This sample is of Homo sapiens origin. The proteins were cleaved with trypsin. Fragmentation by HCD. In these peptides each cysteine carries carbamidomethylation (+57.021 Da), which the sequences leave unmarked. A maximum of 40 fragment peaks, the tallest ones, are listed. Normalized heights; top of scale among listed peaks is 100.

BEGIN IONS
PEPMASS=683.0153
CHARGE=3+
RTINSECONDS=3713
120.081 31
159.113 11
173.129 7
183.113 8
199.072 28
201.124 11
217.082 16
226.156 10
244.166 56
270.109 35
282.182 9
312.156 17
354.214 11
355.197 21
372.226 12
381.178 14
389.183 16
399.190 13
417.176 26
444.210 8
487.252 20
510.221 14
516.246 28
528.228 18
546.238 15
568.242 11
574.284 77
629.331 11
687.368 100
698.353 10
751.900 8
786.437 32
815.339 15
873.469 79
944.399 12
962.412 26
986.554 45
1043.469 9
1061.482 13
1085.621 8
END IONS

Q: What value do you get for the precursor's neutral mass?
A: Neutral mass = 3 × (m/z − 1.00728) = 2046.024 Da.

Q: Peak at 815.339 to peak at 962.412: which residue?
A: A gap of 147.073 fits phenylalanine (F), residue mass 147.068.

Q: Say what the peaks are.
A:
y2: 244.166
y3: 372.226
y4: 487.252
y5: 574.284
y6: 687.368
y7: 786.437
y8: 873.469
y9: 986.554
y10: 1085.621
b2: 217.082
b5: 546.238
b8: 815.339
b9: 962.412
b10: 1061.482
y2-H2O: 226.156
y3-H2O: 354.214
y3-NH3: 355.197
b2-H2O: 199.072
b3-H2O: 312.156
b4-H2O: 399.190
b5-H2O: 528.228
b9-H2O: 944.399
b10-H2O: 1043.469
int(SL-CO): 173.129
int(SL-H2O): 183.113
int(SL): 201.124
int(PGD): 270.109
int(PGDF): 417.176
int(LSDQ): 444.210
int(PGDFV): 516.246
int(PGDFVL): 629.331
imm(F): 120.081

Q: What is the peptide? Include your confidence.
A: ESLSQ[+0.9840]PGDFVLSVLSDQPK [0.99]